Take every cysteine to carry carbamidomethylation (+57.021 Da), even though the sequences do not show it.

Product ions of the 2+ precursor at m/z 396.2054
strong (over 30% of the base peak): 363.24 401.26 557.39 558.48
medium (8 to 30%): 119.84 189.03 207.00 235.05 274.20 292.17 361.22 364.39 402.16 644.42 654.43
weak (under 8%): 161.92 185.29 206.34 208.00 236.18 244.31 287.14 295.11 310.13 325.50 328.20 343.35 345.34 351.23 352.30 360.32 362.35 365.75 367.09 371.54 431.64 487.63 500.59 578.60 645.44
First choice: HPPAAEK[Acetyl] (0.90)
Mods: acetylation on K7; Elemental formula: C35H54N10O11; Residues the ladder does not order: P3-E6
Annotated peaks: 189.03: y1+ | 207.00: a2+ | 235.05: b2+ | 557.39: y5+ | 558.48: y5+ isotope | 654.43: y6+

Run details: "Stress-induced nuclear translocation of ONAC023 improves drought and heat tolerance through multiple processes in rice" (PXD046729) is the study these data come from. Sample source (organism): Oryza sativa. Sample conditions: strain: Zhonghua 11 (japonica); material: seedlings; extract: anti-FLAG immunoprecipitation, in-gel trypsin digest. Mass spectrometer: LTQ Orbitrap Velos. Fragment m/z values are accurate only to about 0.5.